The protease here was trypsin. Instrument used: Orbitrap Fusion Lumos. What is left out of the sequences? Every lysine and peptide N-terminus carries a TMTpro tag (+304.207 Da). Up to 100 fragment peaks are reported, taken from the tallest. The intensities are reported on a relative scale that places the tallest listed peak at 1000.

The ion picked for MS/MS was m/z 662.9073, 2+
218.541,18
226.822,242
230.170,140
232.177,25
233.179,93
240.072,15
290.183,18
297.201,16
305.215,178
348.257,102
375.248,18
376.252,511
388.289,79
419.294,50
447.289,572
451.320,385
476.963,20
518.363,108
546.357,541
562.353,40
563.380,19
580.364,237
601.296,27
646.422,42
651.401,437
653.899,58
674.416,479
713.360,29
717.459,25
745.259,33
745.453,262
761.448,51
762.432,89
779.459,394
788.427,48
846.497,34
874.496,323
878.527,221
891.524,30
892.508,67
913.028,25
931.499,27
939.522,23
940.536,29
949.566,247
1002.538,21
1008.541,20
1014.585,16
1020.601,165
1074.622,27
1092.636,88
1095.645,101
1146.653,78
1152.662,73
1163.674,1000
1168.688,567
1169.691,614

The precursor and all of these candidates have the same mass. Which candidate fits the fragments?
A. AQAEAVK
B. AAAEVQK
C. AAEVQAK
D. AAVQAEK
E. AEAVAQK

D: AAVQAEK.

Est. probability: 99%
Interpreted peaks:
m/z 305.215: cleaved tag
m/z 348.257: a1
m/z 376.252: b1
m/z 419.294: a2
m/z 447.289: b2
m/z 451.320: y1
m/z 518.363: a3
m/z 546.357: b3
m/z 562.353: y2-H2O
m/z 580.364: y2
m/z 646.422: a4
m/z 651.401: y3
m/z 653.899: prec-H2O²⁺
m/z 674.416: b4
m/z 717.459: a5
m/z 745.453: b5
m/z 761.448: y4-H2O
m/z 762.432: y4-NH3
m/z 779.459: y4
m/z 846.497: a6
m/z 874.496: b6
m/z 878.527: y5
m/z 949.566: y6